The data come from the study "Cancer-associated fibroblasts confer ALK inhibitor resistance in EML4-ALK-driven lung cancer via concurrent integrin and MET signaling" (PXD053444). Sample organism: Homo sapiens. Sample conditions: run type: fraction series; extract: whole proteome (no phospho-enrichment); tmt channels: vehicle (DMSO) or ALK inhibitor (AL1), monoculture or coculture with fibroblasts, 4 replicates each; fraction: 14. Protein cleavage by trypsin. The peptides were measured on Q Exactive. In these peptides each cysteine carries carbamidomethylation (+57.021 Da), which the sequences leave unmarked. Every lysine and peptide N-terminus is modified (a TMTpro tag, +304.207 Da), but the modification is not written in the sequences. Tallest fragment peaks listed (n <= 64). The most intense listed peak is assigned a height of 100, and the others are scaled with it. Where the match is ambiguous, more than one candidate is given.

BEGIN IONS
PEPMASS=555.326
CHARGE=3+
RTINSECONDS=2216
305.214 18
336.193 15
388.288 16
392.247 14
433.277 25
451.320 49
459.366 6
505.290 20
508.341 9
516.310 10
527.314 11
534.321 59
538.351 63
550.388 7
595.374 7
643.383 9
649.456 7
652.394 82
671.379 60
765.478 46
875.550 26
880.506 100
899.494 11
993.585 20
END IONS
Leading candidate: QTHIDINSK (confidence 99%)
Formula: C60[13C]14H124N16[15N]4O22
Share of listed intensity explained: 82%
Neutral mass: 1662.956 Da
Order not shown by the fragments: none
Assigned peaks:
y1: 451.32
y2: 538.35
y3: 652.39
y4: 765.48
y5: 880.51
y6: 993.59
b1: 433.28
b2: 534.32
b3: 671.38
b3^2+: 336.19
b5: 899.49
b2-H2O: 516.31
a3: 643.38
tag ion: 305.21